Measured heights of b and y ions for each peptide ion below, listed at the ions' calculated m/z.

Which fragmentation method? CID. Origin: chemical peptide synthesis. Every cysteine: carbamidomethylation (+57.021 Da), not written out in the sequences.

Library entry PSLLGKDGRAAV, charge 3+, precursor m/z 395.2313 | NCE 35
118.086;0.8 [y1] 185.092;5.3 [b2] 189.123;0.5 [y2]
237.145;0.1 [y5++] 260.160;0.1 [y3] 294.659;2.6 [y6++]
298.176;6.0 [b3] 298.692;6.0 [b6++] 356.205;14.9 [b7++]
358.706;2.3 [y7++] 387.217;9.6 [y8++] 411.260;3.5 [b4]
416.262;0.5 [y4] 443.759;18.9 [y9++] 462.767;0.9 [b9++]
468.282;1.8 [b5] 473.283;10.6 [y5] 498.285;1.6 [b10++]
500.301;30.9 [y10++] 533.804;8.3 [b11++] 543.817;100.0 [y11++]
588.310;22.4 [y6] 596.377;2.5 [b6] 711.404;0.2 [b7]
716.405;0.6 [y7] 768.425;0.1 [b8] 773.426;2.5 [y8]
886.510;0.5 [y9]

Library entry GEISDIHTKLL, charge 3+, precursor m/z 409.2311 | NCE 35
132.102;0.4 [y1] 187.071;34.9 [b2] 187.144;34.9 [y3++]
245.186;1.4 [y2] 300.155;7.3 [b3] 306.197;0.8 [y5++]
362.739;35.3 [y6++] 373.281;0.4 [y3] 376.682;0.1 [b7++]
387.187;1.4 [b4] 420.253;4.1 [y7++] 427.206;0.2 [b8++]
463.769;100.0 [y8++] 474.329;1.6 [y4] 491.254;0.3 [b9++]
502.214;2.9 [b5] 520.311;83.4 [y9++] 547.796;1.9 [b10++]
584.832;0.3 [y10++] 611.388;0.7 [y5] 615.298;0.1 [b6]
724.472;0.2 [y6] 839.499;0.2 [y7] 926.531;0.1 [y8]

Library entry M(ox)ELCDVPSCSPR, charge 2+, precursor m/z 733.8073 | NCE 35
272.172;2.1 [y2] 277.085;3.5 [b2] 352.163;0.2 [y6++]
359.204;3.7 [y3] 390.169;8.7 [b3] 459.211;0.7 [y8++]
519.234;2.0 [y4] 539.226;0.5 [y9++] 550.200;4.0 [b4]
595.768;1.8 [y10++] 606.266;3.0 [y5] 660.290;1.2 [y11++]
665.227;8.4 [b5] 703.319;100.0 [y6] 764.295;33.0 [b6]
802.388;10.1 [y7] 861.348;1.2 [b7] 917.415;10.0 [y8]
948.380;0.9 [b8] 1077.445;17.9 [y9] 1108.411;2.8 [b9]
1190.529;6.8 [y10] 1195.443;2.6 [b10] 1292.496;0.7 [b11]
1319.572;0.6 [y11]

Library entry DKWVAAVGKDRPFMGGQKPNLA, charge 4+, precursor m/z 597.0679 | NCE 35
203.139;0.2 [y2] 244.129;2.4 [b2] 265.142;0.2 [b4++]
300.661;0.1 [b5++] 317.182;0.4 [y3] 319.184;0.3 [b9+++]
336.179;0.3 [b6++] 357.526;1.0 [b10+++] 364.208;0.4 [y7++]
392.719;1.4 [y8++] 409.560;0.5 [b11+++] 414.224;3.1 [b8++]
414.235;3.1 [y4] 430.208;3.3 [b3] 439.236;0.4 [y12+++]
458.239;1.1 [y9++] 477.578;0.4 [y13+++] 478.272;0.7 [b9++]
490.933;1.5 [b13+++] 520.277;1.4 [y14+++] 529.277;1.9 [b4]
534.613;1.4 [b14+++] 539.284;7.3 [y15+++] 542.330;6.0 [y5]
553.621;6.2 [b15+++] 572.307;5.0 [y16+++] 572.628;5.0 [b16+++]
580.300;6.4 [y11++] 600.314;0.5 [b5] 613.836;0.8 [b11++]
615.314;1.7 [b17+++] 619.665;2.3 [y18+++] 658.351;5.3 [y12++]
662.362;1.0 [b12++] 670.388;1.5 [y6] 671.351;4.7 [b6]
690.363;1.9 [b19+++] 714.714;100.0 [y20+++] 715.864;30.9 [y13++]
727.410;2.8 [y7] 728.377;3.0 [b20+++] 735.896;1.4 [b13++]
757.412;3.3 [y21+++] 766.072;7.2 [b21+++] 770.420;1.8 [b7]
779.912;1.6 [y14++] 784.431;2.7 [y8] 801.417;2.2 [b14++]
808.422;21.9 [y15++] 827.441;1.0 [b8] 857.956;4.3 [y16++]
858.438;4.3 [b16++] 893.475;2.6 [y17++] 915.472;0.9 [y9]
922.467;1.6 [b17++] 928.994;6.5 [y18++] 955.536;0.3 [b9]
978.528;0.8 [y19++] 986.515;0.4 [b18++] 1035.041;0.2 [b19++]
1062.540;0.1 [y10] 1070.563;0.1 [b10] 1071.568;0.2 [y20++]
1148.605;0.1 [b21++] 1159.593;0.2 [y11] 1226.664;0.1 [b11]
1315.694;0.1 [y12]

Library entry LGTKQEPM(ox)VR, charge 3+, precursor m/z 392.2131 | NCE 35
171.113;10.7 [b2] 175.119;2.3 [y1] 211.115;0.2 [y3++]
259.641;48.2 [y4++] 264.661;0.5 [b5++] 272.160;2.0 [b3]
274.187;5.8 [y2] 377.708;3.3 [b7++] 388.192;0.2 [y6++]
400.255;0.6 [b4] 421.223;5.6 [y3] 451.226;2.9 [b8++]
452.239;6.6 [y7++] 500.760;1.6 [b9++] 502.763;51.1 [y8++]
518.276;41.9 [y4] 528.314;3.7 [b5] 531.274;100.0 [y9++]
647.318;2.1 [y5] 657.357;10.3 [b6] 775.377;3.1 [y6]
901.445;0.1 [b8]

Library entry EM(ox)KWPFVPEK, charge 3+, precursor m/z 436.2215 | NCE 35
147.113;2.0 [y1] 187.108;8.5 [y3++] 203.094;0.1 [b3++]
236.642;4.9 [y4++] 276.155;0.9 [y2] 277.085;1.4 [b2]
296.133;1.0 [b4++] 310.176;0.2 [y5++] 344.660;1.5 [b5++]
358.703;19.9 [y6++] 373.208;100.0 [y3] 405.180;0.9 [b3]
418.194;6.1 [b6++] 451.742;0.5 [y7++] 467.728;3.0 [b7++]
472.277;38.4 [y4] 515.790;7.5 [y8++] 516.255;7.5 [b8++]
580.776;6.4 [b9++] 589.307;1.1 [y9++] 591.260;1.2 [b4]
619.345;15.6 [y5] 688.312;0.5 [b5] 716.398;10.4 [y6]
835.381;0.2 [b6] 934.449;0.2 [b7]